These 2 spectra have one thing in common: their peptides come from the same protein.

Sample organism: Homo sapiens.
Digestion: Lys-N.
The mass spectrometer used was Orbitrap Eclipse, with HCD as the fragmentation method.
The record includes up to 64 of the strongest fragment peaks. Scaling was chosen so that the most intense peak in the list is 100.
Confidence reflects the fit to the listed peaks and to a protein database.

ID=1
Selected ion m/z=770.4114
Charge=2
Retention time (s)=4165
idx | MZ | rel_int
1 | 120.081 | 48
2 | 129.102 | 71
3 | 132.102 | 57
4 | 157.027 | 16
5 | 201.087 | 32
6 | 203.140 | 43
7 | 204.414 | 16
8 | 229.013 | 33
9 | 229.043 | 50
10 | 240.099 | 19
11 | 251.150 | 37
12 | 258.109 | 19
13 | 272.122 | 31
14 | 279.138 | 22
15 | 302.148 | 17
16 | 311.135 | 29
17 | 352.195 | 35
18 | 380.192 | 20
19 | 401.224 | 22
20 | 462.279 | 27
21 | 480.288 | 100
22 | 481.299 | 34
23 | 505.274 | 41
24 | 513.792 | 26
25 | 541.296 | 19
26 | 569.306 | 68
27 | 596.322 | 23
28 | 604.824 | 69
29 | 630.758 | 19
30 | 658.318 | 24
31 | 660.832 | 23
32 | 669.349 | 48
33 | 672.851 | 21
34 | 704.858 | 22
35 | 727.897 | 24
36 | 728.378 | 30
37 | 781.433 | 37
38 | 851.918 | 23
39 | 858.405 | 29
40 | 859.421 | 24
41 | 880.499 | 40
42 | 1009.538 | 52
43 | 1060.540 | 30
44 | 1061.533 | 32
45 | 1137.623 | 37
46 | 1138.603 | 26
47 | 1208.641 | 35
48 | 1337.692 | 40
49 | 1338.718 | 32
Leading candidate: KTHLPGFVEQAEAL
Probability correct: 99%
Competing matches: none found
Assignments: {"480.288": "b4", "604.824": "b11++", "569.306": "b10++", "132.102": "y1", "1009.538": "b9", "120.081": "immonium F", "669.349": "b12++", "203.140": "y2", "505.274": "b9++", "880.499": "b8", "1337.692": "b12", "1137.623": "b10", "781.433": "b7", "251.150": "int. HL", "1208.641": "b11", "352.195": "int. THL", "201.087": "int. AE", "272.122": "int. AEA", "1060.540": "y10", "462.279": "b4-H2O", "658.318": "int. PGFVEQ", "660.832": "b12-NH3++", "596.322": "b11-NH3++", "704.858": "b13++", "258.109": "int. EQ", "240.099": "int. EQ-H2O", "302.148": "int. PGF"}

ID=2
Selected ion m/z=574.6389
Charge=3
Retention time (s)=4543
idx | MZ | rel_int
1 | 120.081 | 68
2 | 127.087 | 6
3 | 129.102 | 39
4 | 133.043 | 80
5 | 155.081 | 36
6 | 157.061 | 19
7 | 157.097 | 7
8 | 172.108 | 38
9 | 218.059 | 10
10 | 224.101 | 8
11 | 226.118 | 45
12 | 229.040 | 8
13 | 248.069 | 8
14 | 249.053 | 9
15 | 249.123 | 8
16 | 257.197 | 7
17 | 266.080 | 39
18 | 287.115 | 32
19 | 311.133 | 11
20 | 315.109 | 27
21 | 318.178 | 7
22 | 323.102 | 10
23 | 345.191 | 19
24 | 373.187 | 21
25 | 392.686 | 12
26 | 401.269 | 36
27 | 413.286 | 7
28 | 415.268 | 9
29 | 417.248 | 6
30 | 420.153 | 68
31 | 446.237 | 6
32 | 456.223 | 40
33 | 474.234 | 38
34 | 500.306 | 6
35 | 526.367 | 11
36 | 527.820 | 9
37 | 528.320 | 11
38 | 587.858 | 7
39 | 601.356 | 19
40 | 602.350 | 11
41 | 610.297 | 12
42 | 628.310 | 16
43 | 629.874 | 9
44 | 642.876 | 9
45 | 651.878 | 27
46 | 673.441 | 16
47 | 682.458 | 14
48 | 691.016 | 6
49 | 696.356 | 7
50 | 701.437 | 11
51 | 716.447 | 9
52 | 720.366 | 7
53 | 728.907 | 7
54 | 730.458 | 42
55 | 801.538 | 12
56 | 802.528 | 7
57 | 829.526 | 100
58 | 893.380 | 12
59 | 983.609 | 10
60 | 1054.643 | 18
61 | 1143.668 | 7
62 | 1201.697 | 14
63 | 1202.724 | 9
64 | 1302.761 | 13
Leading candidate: KKGVLFGVPGAFTPGC(+57.02)S
Probability correct: 99%
Competing matches: none found
Assignments: {"829.526": "b8", "133.043": "immonium C(cam)", "120.081": "immonium F", "420.153": "y4", "226.118": "int. PGA", "730.458": "b7", "129.102": "b2++", "266.080": "y2", "474.234": "int. PGAFT", "155.081": "int. PG", "651.878": "b13++", "315.109": "int. PGC(+57.02)", "373.187": "int. PGAF", "601.356": "b12++", "1054.643": "b11", "673.441": "b6", "1201.697": "b12", "1302.761": "b13", "893.380": "y9", "801.538": "a8", "526.367": "b5", "528.320": "b11++ isotope", "218.059": "int. GC(+57.02)", "983.609": "b10", "323.102": "y3", "642.876": "b13-H2O++", "527.820": "b11++", "415.268": "b8++", "249.123": "int. FT", "248.069": "y2-H2O", "157.097": "int. GV", "318.178": "int. LFG", "413.286": "b4", "257.197": "b2", "127.087": "int. PG-CO", "417.248": "int. GVLF"}

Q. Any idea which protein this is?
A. Peroxiredoxin-5, mitochondrial (PRDX5, P30044).

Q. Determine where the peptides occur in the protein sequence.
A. KKGVLFGVPGAFTPGCS (85-101), KTHLPGFVEQAEAL (102-115).

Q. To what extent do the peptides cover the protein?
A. That is 31 of 214 residues, so 14%.